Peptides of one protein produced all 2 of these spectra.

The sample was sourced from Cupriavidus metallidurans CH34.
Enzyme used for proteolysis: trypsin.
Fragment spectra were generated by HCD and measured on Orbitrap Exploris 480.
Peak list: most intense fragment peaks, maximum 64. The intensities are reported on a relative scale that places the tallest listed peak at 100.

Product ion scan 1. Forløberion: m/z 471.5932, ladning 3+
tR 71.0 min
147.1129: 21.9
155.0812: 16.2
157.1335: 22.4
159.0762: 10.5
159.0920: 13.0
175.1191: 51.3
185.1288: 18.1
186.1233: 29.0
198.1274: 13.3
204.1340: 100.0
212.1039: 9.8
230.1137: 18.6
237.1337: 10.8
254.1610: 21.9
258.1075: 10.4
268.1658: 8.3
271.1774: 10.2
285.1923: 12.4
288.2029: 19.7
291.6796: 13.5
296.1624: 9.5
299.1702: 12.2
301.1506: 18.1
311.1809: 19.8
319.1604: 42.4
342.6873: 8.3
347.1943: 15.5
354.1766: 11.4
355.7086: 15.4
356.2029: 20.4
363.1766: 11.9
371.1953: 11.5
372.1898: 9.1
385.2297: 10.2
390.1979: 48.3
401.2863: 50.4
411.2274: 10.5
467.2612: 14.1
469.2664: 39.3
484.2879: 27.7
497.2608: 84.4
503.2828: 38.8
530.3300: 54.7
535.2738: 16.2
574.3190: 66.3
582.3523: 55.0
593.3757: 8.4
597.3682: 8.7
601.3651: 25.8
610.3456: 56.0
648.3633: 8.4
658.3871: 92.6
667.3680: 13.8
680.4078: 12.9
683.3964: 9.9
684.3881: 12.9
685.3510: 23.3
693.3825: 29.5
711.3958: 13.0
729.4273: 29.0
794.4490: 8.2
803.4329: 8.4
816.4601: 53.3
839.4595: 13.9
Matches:
1) RPGWLTQALAN(deam)GK - 99%
Ions assigned:
147.1129: 21.9 "y1"
155.0812: 16.2 "internal-PG"
157.1335: 22.4 "internal-AL-CO"
159.0762: 10.5 "?"
159.0920: 13.0 "Imm-W"
175.1191: 51.3 "?"
185.1288: 18.1 "internal-AL"
186.1233: 29.0 "y2-H2O"
198.1274: 13.3 "?"
204.1340: 100.0 "y2"
212.1039: 9.8 "internal-TQ-H2O"
230.1137: 18.6 "internal-TQ"
237.1337: 10.8 "b2-NH3"
254.1610: 21.9 "b2"
258.1075: 10.4 "?"
268.1658: 8.3 "?"
271.1774: 10.2 "?"
285.1923: 12.4 "?"
288.2029: 19.7 "?"
291.6796: 13.5 "?"
296.1624: 9.5 "?"
299.1702: 12.2 "?"
301.1506: 18.1 "y3-H2O"
311.1809: 19.8 "b3"
319.1604: 42.4 "y3"
342.6873: 8.3 "?"
347.1943: 15.5 "b6-H2O++"
354.1766: 11.4 "?"
355.7086: 15.4 "?"
356.2029: 20.4 "b6++"
363.1766: 11.9 "?"
371.1953: 11.5 "internal-ALAN(deam)"
372.1898: 9.1 "y4-H2O"
385.2297: 10.2 "?"
390.1979: 48.3 "y4"
401.2863: 50.4 "?"
411.2274: 10.5 "b7-H2O++"
467.2612: 14.1 "?"
469.2664: 39.3 "a4"
484.2879: 27.7 "?"
497.2608: 84.4 "b4"
503.2828: 38.8 "y5"
530.3300: 54.7 "?"
535.2738: 16.2 "?"
574.3190: 66.3 "y6"
582.3523: 55.0 "a5"
593.3757: 8.4 "?"
597.3682: 8.7 "?"
601.3651: 25.8 "?"
610.3456: 56.0 "b5"
648.3633: 8.4 "?"
658.3871: 92.6 "?"
667.3680: 13.8 "?"
680.4078: 12.9 "?"
683.3964: 9.9 "a6"
684.3881: 12.9 "?"
685.3510: 23.3 "y7-NH3"
693.3825: 29.5 "b6-H2O"
711.3958: 13.0 "b6"
729.4273: 29.0 "?"
794.4490: 8.2 "?"
803.4329: 8.4 "y8"
816.4601: 53.3 "?"
839.4595: 13.9 "b7"

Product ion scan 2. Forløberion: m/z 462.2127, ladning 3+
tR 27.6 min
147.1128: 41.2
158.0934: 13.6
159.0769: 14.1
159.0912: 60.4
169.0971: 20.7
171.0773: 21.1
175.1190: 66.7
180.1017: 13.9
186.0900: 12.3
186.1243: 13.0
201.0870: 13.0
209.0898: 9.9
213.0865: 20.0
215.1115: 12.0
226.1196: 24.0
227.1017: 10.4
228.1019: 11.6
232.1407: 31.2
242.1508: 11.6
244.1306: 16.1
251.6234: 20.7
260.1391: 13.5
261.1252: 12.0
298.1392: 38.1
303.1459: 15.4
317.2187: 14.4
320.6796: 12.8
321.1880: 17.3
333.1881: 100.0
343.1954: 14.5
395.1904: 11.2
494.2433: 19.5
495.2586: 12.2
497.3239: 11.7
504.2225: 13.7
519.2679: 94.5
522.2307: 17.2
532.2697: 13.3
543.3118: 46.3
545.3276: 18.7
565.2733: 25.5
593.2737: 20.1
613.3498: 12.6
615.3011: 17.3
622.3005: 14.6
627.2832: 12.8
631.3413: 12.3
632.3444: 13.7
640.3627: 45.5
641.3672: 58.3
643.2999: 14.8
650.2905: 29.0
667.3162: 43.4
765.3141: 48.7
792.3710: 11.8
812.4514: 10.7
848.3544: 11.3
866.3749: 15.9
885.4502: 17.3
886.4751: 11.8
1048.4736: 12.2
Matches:
1) YRDSAGN(deam)TWTGR - 99%
Ions assigned:
147.1128: 41.2 "?"
158.0934: 13.6 "y1-NH3"
159.0769: 14.1 "internal-SA"
159.0912: 60.4 "Imm-W"
169.0971: 20.7 "?"
171.0773: 21.1 "?"
175.1190: 66.7 "y1"
180.1017: 13.9 "?"
186.0900: 12.3 "?"
186.1243: 13.0 "?"
201.0870: 13.0 "?"
209.0898: 9.9 "?"
213.0865: 20.0 "?"
215.1115: 12.0 "y2-NH3"
226.1196: 24.0 "?"
227.1017: 10.4 "?"
228.1019: 11.6 "?"
232.1407: 31.2 "y2"
242.1508: 11.6 "?"
244.1306: 16.1 "?"
251.6234: 20.7 "y4-NH3++"
260.1391: 13.5 "y4++"
261.1252: 12.0 "?"
298.1392: 38.1 "?"
303.1459: 15.4 "b2-NH3"
317.2187: 14.4 "?"
320.6796: 12.8 "?"
321.1880: 17.3 "?"
333.1881: 100.0 "y3"
343.1954: 14.5 "?"
395.1904: 11.2 "?"
494.2433: 19.5 "?"
495.2586: 12.2 "?"
497.3239: 11.7 "?"
504.2225: 13.7 "b4-H2O"
519.2679: 94.5 "y4"
522.2307: 17.2 "b4"
532.2697: 13.3 "?"
543.3118: 46.3 "?"
545.3276: 18.7 "?"
565.2733: 25.5 "a5"
593.2737: 20.1 "b5"
613.3498: 12.6 "?"
615.3011: 17.3 "?"
622.3005: 14.6 "?"
627.2832: 12.8 "?"
631.3413: 12.3 "?"
632.3444: 13.7 "?"
640.3627: 45.5 "?"
641.3672: 58.3 "?"
643.2999: 14.8 "?"
650.2905: 29.0 "b6"
667.3162: 43.4 "?"
765.3141: 48.7 "b7"
792.3710: 11.8 "y7"
812.4514: 10.7 "?"
848.3544: 11.3 "b8-H2O"
866.3749: 15.9 "?"
885.4502: 17.3 "?"
886.4751: 11.8 "?"
1048.4736: 12.2 "?"

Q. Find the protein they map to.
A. Histone-like nucleoid-structuring protein HNS-like: transcriptional regulator (stpA, Q1LH27).

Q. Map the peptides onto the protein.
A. YRDSAGNTWTGR (68-79), RPGWLTQALANGK (82-94).

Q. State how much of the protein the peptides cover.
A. Out of 102 residues, 25; that is 25%.